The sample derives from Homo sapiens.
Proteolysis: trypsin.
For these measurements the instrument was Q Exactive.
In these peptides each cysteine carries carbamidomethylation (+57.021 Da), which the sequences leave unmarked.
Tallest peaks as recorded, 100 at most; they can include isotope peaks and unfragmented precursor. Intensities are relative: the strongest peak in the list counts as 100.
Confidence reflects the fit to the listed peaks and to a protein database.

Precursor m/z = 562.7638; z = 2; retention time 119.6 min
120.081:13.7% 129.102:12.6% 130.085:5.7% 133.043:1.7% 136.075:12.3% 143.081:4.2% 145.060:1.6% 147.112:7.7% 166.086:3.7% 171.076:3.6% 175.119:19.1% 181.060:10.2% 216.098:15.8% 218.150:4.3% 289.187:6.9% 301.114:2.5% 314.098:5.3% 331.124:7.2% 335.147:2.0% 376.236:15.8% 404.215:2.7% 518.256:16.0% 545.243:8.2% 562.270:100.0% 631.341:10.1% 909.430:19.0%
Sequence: SQDYINDAAK
Match confidence: 99%
PTMs: none; Chemical formula: C47H73N13O19; Precursor error: -1.4 ppm; Share of listed intensity explained: 42%; Cleavages seen: 8 of 9; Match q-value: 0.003; Species: Homo sapiens; Residues the ladder does not order: S1-Q2
Fragment annotation: 129.102 -> y_1-H2O; 130.085 -> y_1-NH3; 136.075 -> imm Y; 143.081 -> AA internal; 147.112 -> y_1; 216.098 -> b_2; 218.150 -> y_2; 289.187 -> y_3; 301.114 -> NDA internal; 314.098 -> b_3-NH3; 331.124 -> b_3; 404.215 -> y_4; 518.256 -> y_5; 631.341 -> y_6; 909.430 -> y_8